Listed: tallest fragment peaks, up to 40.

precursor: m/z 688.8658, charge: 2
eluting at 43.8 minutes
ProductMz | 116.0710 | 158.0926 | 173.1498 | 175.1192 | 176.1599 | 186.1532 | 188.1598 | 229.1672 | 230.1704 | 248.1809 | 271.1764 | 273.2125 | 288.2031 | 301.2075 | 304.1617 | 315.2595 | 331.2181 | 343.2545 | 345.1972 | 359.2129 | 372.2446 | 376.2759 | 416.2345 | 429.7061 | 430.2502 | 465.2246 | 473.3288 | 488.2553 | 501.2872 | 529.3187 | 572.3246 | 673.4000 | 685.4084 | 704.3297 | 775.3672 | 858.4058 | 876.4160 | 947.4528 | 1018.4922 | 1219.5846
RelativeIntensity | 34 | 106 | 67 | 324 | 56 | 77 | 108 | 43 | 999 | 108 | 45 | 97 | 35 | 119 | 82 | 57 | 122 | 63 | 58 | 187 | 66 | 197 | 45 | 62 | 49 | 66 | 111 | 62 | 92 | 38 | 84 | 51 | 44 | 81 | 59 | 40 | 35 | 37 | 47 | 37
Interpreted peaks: 175.1192 y1; 288.2031 y2; 673.4000 y7; 359.2129 b1; 488.2553 b2; 704.3297 b4; 775.3672 b5; 876.4160 b6; 947.4528 b7; 1018.4922 b8; 158.0926 y1-NH3; 271.1764 y2-NH3; 858.4058 b6-H2O; 331.2181 a1; 230.1704 intact tag
Top candidate: (tmt)-EESEATAAALR (very strong)
Formula: C54[13C]4H98N15[15N]O22; Calculated mass: 1375.7146 Da; Mass error: +1.8 ppm; Backbone bonds with an ion: 9 of 10; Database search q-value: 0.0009; Observed mass: 1375.717 Da; Order not shown by the fragments: S3-E4

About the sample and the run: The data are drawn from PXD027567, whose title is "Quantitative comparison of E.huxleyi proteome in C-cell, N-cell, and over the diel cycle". The sample was taken from Emiliania huxleyi. Peptides were produced with trypsin as the protease. The mass spectrometer used was Q Exactive HF, with HCD as the fragmentation method.